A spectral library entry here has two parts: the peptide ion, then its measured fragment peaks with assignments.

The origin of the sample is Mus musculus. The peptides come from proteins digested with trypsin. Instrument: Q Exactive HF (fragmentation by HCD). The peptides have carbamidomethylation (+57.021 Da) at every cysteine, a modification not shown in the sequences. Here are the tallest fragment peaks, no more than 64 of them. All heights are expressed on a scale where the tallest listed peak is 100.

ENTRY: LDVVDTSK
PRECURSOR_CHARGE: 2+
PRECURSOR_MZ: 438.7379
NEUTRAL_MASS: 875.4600
m/z 879.232 intensiteit 3 | m/z 763.382 intensiteit 5 = y7 | m/z 716.361 intensiteit 4 |
m/z 703.619 intensiteit 3 | m/z 648.356 intensiteit 9 = y6 | m/z 643.300 intensiteit 3 |
m/z 601.336 intensiteit 4 | m/z 561.291 intensiteit 3 | m/z 560.295 intensiteit 5 |
m/z 549.288 intensiteit 7 = y5 | m/z 544.292 intensiteit 5 | m/z 450.222 intensiteit 9 = y4 |
m/z 423.252 intensiteit 2 | m/z 402.201 intensiteit 8 | m/z 357.251 intensiteit 8 |
m/z 335.193 intensiteit 6 = y3 | m/z 328.188 intensiteit 3 = b3 | m/z 310.176 intensiteit 9 = b3-H2O |
m/z 303.944 intensiteit 4 | m/z 301.170 intensiteit 4 | m/z 299.139 intensiteit 5 |
m/z 292.166 intensiteit 6 | m/z 272.955 intensiteit 2 | m/z 256.095 intensiteit 3 |
m/z 251.102 intensiteit 3 | m/z 247.143 intensiteit 3 | m/z 229.118 intensiteit 10 = b2 |
m/z 227.174 intensiteit 3 | m/z 217.082 intensiteit 9 = int(DT) | m/z 215.138 intensiteit 5 |
m/z 215.103 intensiteit 3 = int(DV) | m/z 212.781 intensiteit 5 | m/z 208.761 intensiteit 2 |
m/z 203.067 intensiteit 4 | m/z 201.123 intensiteit 10 = a2 | m/z 199.181 intensiteit 10 |
m/z 189.087 intensiteit 6 = int(TS) | m/z 187.107 intensiteit 3 = int(DV-CO) | m/z 183.113 intensiteit 8 |
m/z 175.120 intensiteit 6 | m/z 171.149 intensiteit 3 | m/z 169.134 intensiteit 3 |
m/z 159.077 intensiteit 10 | m/z 157.134 intensiteit 3 | m/z 147.113 intensiteit 15 = y1 |
m/z 136.076 intensiteit 16 | m/z 131.081 intensiteit 15 | m/z 130.086 intensiteit 9 = y1-NH3 |
m/z 129.103 intensiteit 41 = y1-H2O | m/z 127.892 intensiteit 3 | m/z 120.082 intensiteit 4 |
m/z 113.072 intensiteit 4 | m/z 110.072 intensiteit 5 | m/z 102.055 intensiteit 5 |
m/z 101.108 intensiteit 2 = immonium K | m/z 101.071 intensiteit 3 | m/z 86.103 intensiteit 5 |
m/z 86.097 intensiteit 100 = immonium L/I | m/z 84.081 intensiteit 26 = immonium K-NH3 | m/z 84.045 intensiteit 4 |
m/z 83.061 intensiteit 5 | m/z 74.061 intensiteit 2 = immonium T | m/z 72.082 intensiteit 23 = immonium V |
m/z 70.066 intensiteit 13
//
Match confidence: 99%

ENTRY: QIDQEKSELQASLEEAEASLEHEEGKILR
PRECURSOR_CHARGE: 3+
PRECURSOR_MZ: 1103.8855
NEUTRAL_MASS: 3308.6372
m/z 1839.881 intensiteit 7 = y16 | m/z 1710.840 intensiteit 11 = y15 | m/z 1581.808 intensiteit 18 = y14 |
m/z 1559.757 intensiteit 6 = b28-NH3++ | m/z 1534.748 intensiteit 9 = y27++ | m/z 1511.770 intensiteit 14 |
m/z 1510.785 intensiteit 15 = y13 | m/z 1413.201 intensiteit 8 = y25++ | m/z 1383.728 intensiteit 6 |
m/z 1381.739 intensiteit 25 = y12 | m/z 1349.657 intensiteit 10 | m/z 1349.191 intensiteit 20 |
m/z 1348.670 intensiteit 10 = y24++ | m/z 1340.655 intensiteit 7 | m/z 1310.705 intensiteit 37 = y11 |
m/z 1284.650 intensiteit 25 = y23++ | m/z 1270.608 intensiteit 7 = b11 | m/z 1253.601 intensiteit 7 = b11-NH3 |
m/z 1241.631 intensiteit 9 | m/z 1224.687 intensiteit 12 | m/z 1223.669 intensiteit 15 = y10 |
m/z 1177.092 intensiteit 14 | m/z 1176.616 intensiteit 11 = y21++ | m/z 1120.557 intensiteit 12 = y20++ isotope |
m/z 1120.055 intensiteit 7 = y20++ | m/z 1112.033 intensiteit 10 | m/z 1110.589 intensiteit 30 = y9 |
m/z 1098.209 intensiteit 100 = p-NH3+++ | m/z 1097.878 intensiteit 34 = p-H2O+++ | m/z 1092.540 intensiteit 22 |
m/z 1092.207 intensiteit 7 | m/z 1071.531 intensiteit 6 = b9 | m/z 1056.531 intensiteit 17 = y19++ isotope |
m/z 1056.033 intensiteit 10 = y19++ | m/z 1054.499 intensiteit 7 = b9-NH3 | m/z 1023.492 intensiteit 6 |
m/z 1020.517 intensiteit 8 = y18++ | m/z 981.545 intensiteit 35 = y8 | m/z 941.424 intensiteit 8 = b8-NH3 |
m/z 855.934 intensiteit 10 = y15++ | m/z 845.485 intensiteit 8 | m/z 844.492 intensiteit 23 = y7 |
m/z 791.909 intensiteit 7 = y14++ isotope | m/z 791.409 intensiteit 6 = y14++ | m/z 755.894 intensiteit 6 = y13++ |
m/z 715.452 intensiteit 16 = y6 | m/z 691.872 intensiteit 7 | m/z 691.381 intensiteit 13 = y12++ |
m/z 655.854 intensiteit 10 = y11++ | m/z 614.273 intensiteit 11 = b5 | m/z 597.254 intensiteit 11 = b5-NH3 |
m/z 596.269 intensiteit 7 = b5-H2O | m/z 586.402 intensiteit 18 = y5 | m/z 491.276 intensiteit 17 = y8++ |
m/z 468.208 intensiteit 7 = b4-NH3 | m/z 401.286 intensiteit 7 = y3 | m/z 373.135 intensiteit 6 = int(DQE) |
m/z 357.176 intensiteit 9 = b3 | m/z 340.151 intensiteit 6 = b3-NH3 | m/z 339.166 intensiteit 6 = b3-H2O |
m/z 303.956 intensiteit 10 | m/z 288.202 intensiteit 6 = y2 | m/z 244.092 intensiteit 7 = int(DQ) |
m/z 242.149 intensiteit 6 = b2
//
Match confidence: 99%

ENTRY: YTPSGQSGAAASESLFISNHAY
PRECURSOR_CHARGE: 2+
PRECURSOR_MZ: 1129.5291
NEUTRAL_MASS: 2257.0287
m/z 1624.749 intensiteit 61 = y16 | m/z 1538.692 intensiteit 41 | m/z 1537.724 intensiteit 41 = y15 |
m/z 1500.798 intensiteit 65 | m/z 1499.769 intensiteit 42 | m/z 1480.711 intensiteit 37 = y14 |
m/z 1409.670 intensiteit 58 = y13 | m/z 1339.616 intensiteit 48 | m/z 1338.633 intensiteit 65 = y12 |
m/z 1267.594 intensiteit 75 = y11 | m/z 1180.574 intensiteit 38 = y10 | m/z 1097.569 intensiteit 35 |
m/z 1051.524 intensiteit 60 = y9 | m/z 1016.510 intensiteit 45 | m/z 1009.017 intensiteit 30 |
m/z 997.469 intensiteit 100 = y20++ | m/z 876.441 intensiteit 27 | m/z 851.401 intensiteit 65 = y7 |
m/z 727.342 intensiteit 46 | m/z 704.334 intensiteit 69 = y6 | m/z 591.249 intensiteit 99 = y5 |
m/z 585.273 intensiteit 36 | m/z 523.263 intensiteit 32 | m/z 457.203 intensiteit 37 = int(PSGQS) |
m/z 392.180 intensiteit 25 | m/z 390.176 intensiteit 49 = y3 | m/z 370.171 intensiteit 80 = int(PSGQ) |
m/z 342.146 intensiteit 24 | m/z 303.943 intensiteit 97 | m/z 259.142 intensiteit 27 |
m/z 210.026 intensiteit 28 | m/z 203.120 intensiteit 36 | m/z 194.127 intensiteit 24 |
m/z 175.685 intensiteit 24 | m/z 169.135 intensiteit 31
//
Match confidence: 90%

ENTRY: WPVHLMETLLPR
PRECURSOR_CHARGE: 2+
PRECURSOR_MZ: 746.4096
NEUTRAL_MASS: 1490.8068
m/z 1305.727 intensiteit 10 = y11 | m/z 1220.662 intensiteit 6 | m/z 1208.684 intensiteit 34 = y10 |
m/z 1203.626 intensiteit 4 | m/z 1109.611 intensiteit 75 = y9 | m/z 1107.559 intensiteit 5 = b9 |
m/z 1090.539 intensiteit 5 | m/z 972.553 intensiteit 81 = y8 | m/z 870.364 intensiteit 4 |
m/z 870.023 intensiteit 4 | m/z 861.470 intensiteit 7 | m/z 859.470 intensiteit 100 = y7 |
m/z 838.442 intensiteit 4 | m/z 764.382 intensiteit 3 = b6 | m/z 737.897 intensiteit 93 = p-NH3++ |
m/z 737.402 intensiteit 8 = p-H2O++ | m/z 728.430 intensiteit 24 = y6 | m/z 682.792 intensiteit 4 |
m/z 672.362 intensiteit 5 | m/z 653.371 intensiteit 27 = y11++ | m/z 633.351 intensiteit 7 = b5 |
m/z 616.316 intensiteit 4 | m/z 609.833 intensiteit 7 | m/z 605.351 intensiteit 8 = a5 |
m/z 604.842 intensiteit 7 = y10++ | m/z 599.387 intensiteit 23 = y5 | m/z 588.323 intensiteit 6 |
m/z 578.309 intensiteit 4 = int(PVHLM) | m/z 555.309 intensiteit 64 = y9++ | m/z 520.265 intensiteit 16 = b4 |
m/z 503.243 intensiteit 11 | m/z 498.338 intensiteit 5 = y4 | m/z 492.271 intensiteit 5 = a4 |
m/z 475.242 intensiteit 9 | m/z 447.271 intensiteit 9 = int(PVHL) | m/z 385.255 intensiteit 10 = y3 |
m/z 383.207 intensiteit 32 = b3 | m/z 378.213 intensiteit 9 | m/z 365.195 intensiteit 16 = b3-H2O |
m/z 350.217 intensiteit 5 = int(VHL) | m/z 338.184 intensiteit 7 | m/z 334.187 intensiteit 15 = int(PVH) |
m/z 303.935 intensiteit 6 | m/z 284.138 intensiteit 20 = b2 | m/z 272.171 intensiteit 25 = y2 |
m/z 265.129 intensiteit 4 | m/z 256.145 intensiteit 17 = a2 | m/z 255.144 intensiteit 15 = y2-NH3 |
m/z 251.150 intensiteit 17 = int(HL) | m/z 239.119 intensiteit 10 | m/z 237.135 intensiteit 10 = int(VH) |
m/z 230.077 intensiteit 4 | m/z 224.117 intensiteit 4 | m/z 223.154 intensiteit 8 = int(HL-CO) |
m/z 215.138 intensiteit 4 = int(TL) | m/z 175.118 intensiteit 7 = y1 | m/z 170.060 intensiteit 5 |
m/z 159.092 intensiteit 21 = immonium W | m/z 147.112 intensiteit 9 | m/z 130.086 intensiteit 7 |
m/z 130.065 intensiteit 10 | m/z 129.102 intensiteit 9 | m/z 120.080 intensiteit 4 |
m/z 110.071 intensiteit 20 = immonium H
//
Match confidence: 99%